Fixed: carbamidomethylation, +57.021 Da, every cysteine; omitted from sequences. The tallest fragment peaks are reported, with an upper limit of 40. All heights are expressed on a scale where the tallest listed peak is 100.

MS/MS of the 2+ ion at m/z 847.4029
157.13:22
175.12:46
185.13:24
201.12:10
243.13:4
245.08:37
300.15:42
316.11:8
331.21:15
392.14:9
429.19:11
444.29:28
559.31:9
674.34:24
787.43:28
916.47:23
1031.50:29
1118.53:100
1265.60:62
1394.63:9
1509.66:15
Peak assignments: 175.12 = y1 +R, 331.21 = y3 +GV, 444.29 = y4 +L, 559.31 = y5 +N(+0.98), 674.34 = y6 +D, 787.43 = y7 +L, 916.47 = y8 +E, 1031.50 = y9 +D, 316.11 = int. ADE, 429.19 = int. ADEL
Best hit: LMAEFADELDN(+0.98)LGVR - strong, 95%
Modifications: deamidation on N11
Matched intensity: 40%
Backbone bonds with an ion: 8 of 14
Observed mass: 1692.791 Da

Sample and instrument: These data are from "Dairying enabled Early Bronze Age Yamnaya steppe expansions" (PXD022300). The sample was digested using trypsin. Run on Q Exactive HF.